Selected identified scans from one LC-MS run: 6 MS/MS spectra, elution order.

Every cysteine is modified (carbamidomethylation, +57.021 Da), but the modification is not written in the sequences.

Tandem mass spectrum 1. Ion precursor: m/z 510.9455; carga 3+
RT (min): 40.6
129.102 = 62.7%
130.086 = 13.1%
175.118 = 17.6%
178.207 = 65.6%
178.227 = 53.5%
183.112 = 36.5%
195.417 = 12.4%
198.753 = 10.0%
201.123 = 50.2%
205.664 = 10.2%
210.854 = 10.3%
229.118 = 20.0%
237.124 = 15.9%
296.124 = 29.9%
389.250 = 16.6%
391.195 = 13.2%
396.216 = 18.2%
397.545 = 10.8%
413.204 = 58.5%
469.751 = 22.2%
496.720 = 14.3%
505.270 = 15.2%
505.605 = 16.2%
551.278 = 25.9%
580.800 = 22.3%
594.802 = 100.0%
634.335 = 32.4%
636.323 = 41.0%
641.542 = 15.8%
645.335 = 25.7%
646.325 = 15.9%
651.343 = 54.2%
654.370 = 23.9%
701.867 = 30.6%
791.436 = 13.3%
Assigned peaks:
y1	175.118
y5	634.335
y8²⁺	580.800
y9²⁺	645.335
y10²⁺	701.867
y9-H2O²⁺	636.323
precursor-NH3³⁺	505.270
precursor-NH3³⁺ isotope	505.605
Sequence: KIEK(+114.04)FHSQLMR
Match confidence: 99%
Precursor neutral mass: 1529.815 Da

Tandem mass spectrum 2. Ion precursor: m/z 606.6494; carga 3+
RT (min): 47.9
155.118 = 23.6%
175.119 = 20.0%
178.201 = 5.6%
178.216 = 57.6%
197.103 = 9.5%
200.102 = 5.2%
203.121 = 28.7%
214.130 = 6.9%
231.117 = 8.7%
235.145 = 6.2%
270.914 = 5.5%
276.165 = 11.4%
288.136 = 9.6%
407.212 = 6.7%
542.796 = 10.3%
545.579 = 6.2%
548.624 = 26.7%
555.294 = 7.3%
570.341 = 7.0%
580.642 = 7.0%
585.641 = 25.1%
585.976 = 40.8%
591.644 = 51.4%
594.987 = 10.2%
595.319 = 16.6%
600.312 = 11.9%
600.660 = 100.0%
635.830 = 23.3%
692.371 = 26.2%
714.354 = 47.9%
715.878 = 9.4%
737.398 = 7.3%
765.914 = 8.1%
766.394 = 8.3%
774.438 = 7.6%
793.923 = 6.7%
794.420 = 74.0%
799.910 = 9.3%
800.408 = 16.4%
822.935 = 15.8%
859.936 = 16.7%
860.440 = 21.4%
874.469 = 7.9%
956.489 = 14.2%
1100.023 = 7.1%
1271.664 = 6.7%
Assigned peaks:
y1	175.119
y6	714.354
y7	956.489
y8²⁺	542.796
y9²⁺	600.312
y10²⁺	635.830
y11²⁺	692.371
y12²⁺	765.914
y13²⁺	794.420
y14²⁺	859.936
b2	231.117
b3	288.136
a2	203.121
y14²⁺ isotope	860.440
Sequence: VMGFLADKK(+114.04)PEQGQR
Match confidence: 95%
Precursor neutral mass: 1816.926 Da

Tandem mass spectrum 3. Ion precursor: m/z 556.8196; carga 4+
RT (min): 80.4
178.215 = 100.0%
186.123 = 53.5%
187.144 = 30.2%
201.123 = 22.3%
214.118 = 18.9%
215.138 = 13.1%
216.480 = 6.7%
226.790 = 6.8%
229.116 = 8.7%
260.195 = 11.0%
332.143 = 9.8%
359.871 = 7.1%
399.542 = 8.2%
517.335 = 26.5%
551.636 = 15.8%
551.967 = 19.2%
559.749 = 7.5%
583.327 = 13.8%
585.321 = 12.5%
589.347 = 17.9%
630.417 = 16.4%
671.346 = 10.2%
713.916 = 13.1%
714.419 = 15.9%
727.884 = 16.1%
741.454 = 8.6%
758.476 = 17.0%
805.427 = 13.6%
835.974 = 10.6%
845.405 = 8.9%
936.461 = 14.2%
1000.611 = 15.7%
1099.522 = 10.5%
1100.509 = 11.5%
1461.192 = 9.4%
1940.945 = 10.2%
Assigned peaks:
y2	260.195
y3²⁺	187.144
y5	517.335
y6	630.417
y7	758.476
y8	1000.611
y12²⁺	713.916
b2	214.118
y7-NH3	741.454
a2	186.123
y12²⁺ isotope	714.419
Sequence: NVDILKDPETVK(+114.04)QLGSILK
Match confidence: 90%
Precursor neutral mass: 2223.249 Da

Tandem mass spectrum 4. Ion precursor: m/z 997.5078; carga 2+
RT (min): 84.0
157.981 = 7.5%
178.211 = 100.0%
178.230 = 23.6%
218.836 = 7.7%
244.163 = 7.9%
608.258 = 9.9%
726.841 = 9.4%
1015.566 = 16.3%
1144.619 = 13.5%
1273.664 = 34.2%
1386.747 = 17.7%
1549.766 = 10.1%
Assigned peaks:
y9	1015.566
y10	1144.619
y11	1273.664
y12	1386.747
b4	608.258
Sequence: SDK(+114.04)YIEELESQVAQLK
Match confidence: 90%
Precursor neutral mass: 1993.001 Da

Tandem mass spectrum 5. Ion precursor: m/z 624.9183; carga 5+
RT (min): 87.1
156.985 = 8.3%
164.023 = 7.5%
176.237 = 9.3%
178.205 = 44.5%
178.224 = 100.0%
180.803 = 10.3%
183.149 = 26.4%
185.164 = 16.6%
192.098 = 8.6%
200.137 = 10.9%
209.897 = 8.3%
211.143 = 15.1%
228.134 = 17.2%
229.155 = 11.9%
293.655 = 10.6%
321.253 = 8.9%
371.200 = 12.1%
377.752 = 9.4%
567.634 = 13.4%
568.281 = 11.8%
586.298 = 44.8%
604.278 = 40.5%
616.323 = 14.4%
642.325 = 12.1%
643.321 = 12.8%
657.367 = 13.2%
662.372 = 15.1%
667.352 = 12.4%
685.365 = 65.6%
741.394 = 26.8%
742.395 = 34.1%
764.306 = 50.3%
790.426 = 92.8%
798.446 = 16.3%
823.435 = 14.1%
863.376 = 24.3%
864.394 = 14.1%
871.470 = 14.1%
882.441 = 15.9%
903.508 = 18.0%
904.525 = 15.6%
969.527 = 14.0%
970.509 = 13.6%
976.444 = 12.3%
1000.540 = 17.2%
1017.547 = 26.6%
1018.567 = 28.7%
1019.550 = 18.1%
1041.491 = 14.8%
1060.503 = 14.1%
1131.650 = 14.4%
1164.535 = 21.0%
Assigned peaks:
y5	604.278
y6	764.306
y7	863.376
y10	1164.535
b5	586.298
b5²⁺	293.655
b6	685.365
b7	798.446
b5-H2O	568.281
b6-H2O	667.352
b16-NH3²⁺	970.509
a6	657.367
Sequence: LRNDSVIVDTFHGLFK(+114.04)STLVCPECAK
Match confidence: 90%
Precursor neutral mass: 3119.555 Da

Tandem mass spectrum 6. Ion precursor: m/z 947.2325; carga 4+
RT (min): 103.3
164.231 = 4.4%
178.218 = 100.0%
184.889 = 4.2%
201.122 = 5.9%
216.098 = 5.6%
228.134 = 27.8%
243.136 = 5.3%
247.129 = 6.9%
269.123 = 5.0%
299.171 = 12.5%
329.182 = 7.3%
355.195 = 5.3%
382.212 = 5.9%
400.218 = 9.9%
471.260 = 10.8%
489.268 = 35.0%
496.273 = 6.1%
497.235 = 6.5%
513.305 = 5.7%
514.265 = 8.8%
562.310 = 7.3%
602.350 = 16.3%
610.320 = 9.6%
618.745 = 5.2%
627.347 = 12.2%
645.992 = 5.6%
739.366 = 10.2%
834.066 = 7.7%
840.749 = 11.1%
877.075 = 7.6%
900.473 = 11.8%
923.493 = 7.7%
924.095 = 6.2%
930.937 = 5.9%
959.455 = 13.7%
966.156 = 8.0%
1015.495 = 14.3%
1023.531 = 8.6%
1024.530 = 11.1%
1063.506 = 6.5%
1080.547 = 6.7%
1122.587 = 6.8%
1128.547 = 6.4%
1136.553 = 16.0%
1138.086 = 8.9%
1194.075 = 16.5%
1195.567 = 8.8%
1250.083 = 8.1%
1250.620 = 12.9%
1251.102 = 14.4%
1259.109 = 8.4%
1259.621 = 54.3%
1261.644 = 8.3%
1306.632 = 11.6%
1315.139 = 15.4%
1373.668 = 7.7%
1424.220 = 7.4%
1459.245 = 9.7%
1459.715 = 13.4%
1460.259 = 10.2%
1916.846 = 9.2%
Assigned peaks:
y2	247.129
y3	489.268
y4	602.350
y20²⁺	1259.621
b2	228.134
b3	299.171
b4	400.218
b5	514.265
b6	627.347
y3-H2O	471.260
y20-H2O²⁺	1250.620
y20-NH3²⁺	1251.102
y21-NH3²⁺	1315.139
b4-H2O	382.212
b5-NH3	497.235
b6-NH3	610.320
b7-NH3	739.366
b9-NH3	923.493
b10-NH3	1024.530
int. TV	201.122
int. TN	216.098
int. IE	243.136
int. TNI	329.182
Sequence: LNATNIELATVQPGQNFHMFTKEELEEVIK(+114.04)DI
Match confidence: 90%
Precursor neutral mass: 3784.901 Da

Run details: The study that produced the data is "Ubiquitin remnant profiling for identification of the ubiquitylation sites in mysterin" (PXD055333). This sample is of Homo sapiens origin. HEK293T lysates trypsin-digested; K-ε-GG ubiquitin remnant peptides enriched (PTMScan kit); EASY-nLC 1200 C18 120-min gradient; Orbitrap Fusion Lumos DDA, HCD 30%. Recorded for this sample: strain: HEK293T; material: cells; genotype: mysterin wild type overexpression; extract: K-ε-GG ubiquitin remnant peptide enrichment. The sample was digested using trypsin. Spectra were acquired by HCD fragmentation; the instrument was Orbitrap Fusion Lumos.